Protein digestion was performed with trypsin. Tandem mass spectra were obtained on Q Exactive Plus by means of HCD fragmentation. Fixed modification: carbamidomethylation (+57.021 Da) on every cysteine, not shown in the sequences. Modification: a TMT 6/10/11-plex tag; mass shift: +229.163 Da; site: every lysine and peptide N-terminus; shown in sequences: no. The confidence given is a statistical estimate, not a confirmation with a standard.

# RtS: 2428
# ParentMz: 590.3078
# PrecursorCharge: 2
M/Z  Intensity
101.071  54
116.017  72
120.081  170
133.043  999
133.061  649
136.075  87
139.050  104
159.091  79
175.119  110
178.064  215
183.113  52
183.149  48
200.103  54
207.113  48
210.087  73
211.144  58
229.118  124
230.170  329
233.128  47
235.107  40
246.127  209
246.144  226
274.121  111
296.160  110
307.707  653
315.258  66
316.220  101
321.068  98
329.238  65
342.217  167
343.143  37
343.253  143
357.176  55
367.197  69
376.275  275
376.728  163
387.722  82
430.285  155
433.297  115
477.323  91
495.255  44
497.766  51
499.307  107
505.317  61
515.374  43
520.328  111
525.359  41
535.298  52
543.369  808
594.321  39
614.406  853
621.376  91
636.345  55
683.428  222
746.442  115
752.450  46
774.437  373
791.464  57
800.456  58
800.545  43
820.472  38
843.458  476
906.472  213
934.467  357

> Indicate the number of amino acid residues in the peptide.
8 residues in total.

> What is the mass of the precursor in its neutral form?
1178.601 Da, found by subtracting 1.00728 from the m/z and multiplying the difference by 2.

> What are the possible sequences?
- ISLACCLN [confident]

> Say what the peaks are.
ion	m/z
immonium C(cam)	133.043
y1	133.061
y2-NH3	229.118
tag ion	230.170
y2	246.144
a1	315.258
b1	343.253
b2	430.285
a3	515.374
b3-H2O	525.359
b3	543.369
b4	614.406
a5	746.442
b5	774.437
a6	906.472
b6	934.467

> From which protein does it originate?
Dissimilatory-type sulfite reductase subunit beta (dsrB, A0A6P1ZKV4), residues 184 to 191.